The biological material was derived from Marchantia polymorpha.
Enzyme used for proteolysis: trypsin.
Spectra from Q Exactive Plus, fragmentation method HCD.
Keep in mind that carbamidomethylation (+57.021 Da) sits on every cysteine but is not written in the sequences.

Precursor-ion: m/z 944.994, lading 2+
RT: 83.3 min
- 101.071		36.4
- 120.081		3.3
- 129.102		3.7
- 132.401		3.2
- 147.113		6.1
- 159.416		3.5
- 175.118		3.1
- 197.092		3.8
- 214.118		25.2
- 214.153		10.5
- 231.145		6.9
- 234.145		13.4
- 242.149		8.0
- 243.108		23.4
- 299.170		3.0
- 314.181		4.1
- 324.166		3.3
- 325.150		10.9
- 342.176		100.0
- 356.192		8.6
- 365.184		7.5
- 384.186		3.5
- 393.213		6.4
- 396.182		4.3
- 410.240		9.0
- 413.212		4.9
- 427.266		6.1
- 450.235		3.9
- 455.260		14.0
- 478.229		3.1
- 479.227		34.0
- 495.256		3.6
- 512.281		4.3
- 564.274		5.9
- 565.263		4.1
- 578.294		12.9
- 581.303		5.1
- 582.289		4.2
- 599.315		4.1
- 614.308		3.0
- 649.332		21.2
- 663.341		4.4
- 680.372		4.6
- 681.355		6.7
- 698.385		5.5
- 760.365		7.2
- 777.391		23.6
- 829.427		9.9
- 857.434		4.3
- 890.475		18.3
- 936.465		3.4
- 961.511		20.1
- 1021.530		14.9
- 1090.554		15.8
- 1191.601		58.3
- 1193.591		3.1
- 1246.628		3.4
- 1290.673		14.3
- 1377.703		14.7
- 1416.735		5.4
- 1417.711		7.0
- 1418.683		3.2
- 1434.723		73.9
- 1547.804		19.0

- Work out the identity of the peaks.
  Imm-Q 101.07 | y1-18 129.10 | y1 147.11 | b2-17 197.09 | b2 214.12 | internal QI-28 214.15 | y2 234.15 | internal QI 242.15 | internal NQ 243.11 | internal QIG 299.17 | a3 314.18 | b3-18 324.17 | b3-17 325.15 | b3 342.18 | internal NQI 356.19 | y3 365.18 | internal NQIG 413.21 | a4 427.27 | b4 455.26 | y4 479.23 | b5-17 495.26 | b5 512.28 | y5 578.29 | b6-18 581.30 | b6-17 582.29 | b6 599.32 | y6 649.33 | b7-18 680.37 | b7-17 681.36 | b7 698.39 | y7-17 760.37 | y7 777.39 | y16-18^2+ 829.43 | y8 890.48 | y9 961.51 | y10 1090.55 | y11 1191.60 | y12 1290.67 | y13 1377.70 | y14 1434.72 | y15 1547.80

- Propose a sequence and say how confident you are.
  {"VNQIGSVTEAIQAVNMSK": 0.99}